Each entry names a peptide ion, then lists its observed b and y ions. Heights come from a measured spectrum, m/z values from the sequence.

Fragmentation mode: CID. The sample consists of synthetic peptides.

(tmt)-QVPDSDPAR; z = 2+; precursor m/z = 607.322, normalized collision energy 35
- (175.119 30) [y1]
- (343.209 760) [y3]
- (358.229 60) [b1]
- (457.297 130) [b2]
- (458.236 20) [y4]
- (545.268 250) [y5]
- (554.350 20) [b3]
- (669.377 290) [b4]
- (757.348 70) [y7]
- (856.416 30) [y8]
- (871.436 1000) [b6]
- (1039.526 20) [b8]

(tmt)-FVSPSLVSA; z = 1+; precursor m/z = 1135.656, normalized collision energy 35
- (377.239 100) [b1]
- (476.271 180) [y5]
- (563.339 360) [b3]
- (573.324 30) [y6]
- (660.356 20) [y7]
- (747.424 160) [b5]
- (860.508 600) [b6]
- (959.576 1000) [b7]
- (1046.608 330) [b8]

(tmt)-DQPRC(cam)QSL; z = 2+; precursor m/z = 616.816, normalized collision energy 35
- (219.134 21) [y2]
- (345.197 1000) [b1]
- (363.708 104) [b4^2]
- (380.692 21) [y6^2]
- (443.724 83) [b5^2]
- (473.256 438) [b2]
- (507.753 229) [b6^2]
- (551.269 312) [b7^2]
- (570.308 21) [b3]
- (663.324 42) [y5]
- (726.410 62) [b4]
- (760.377 354) [y6]
- (888.436 958) [y7]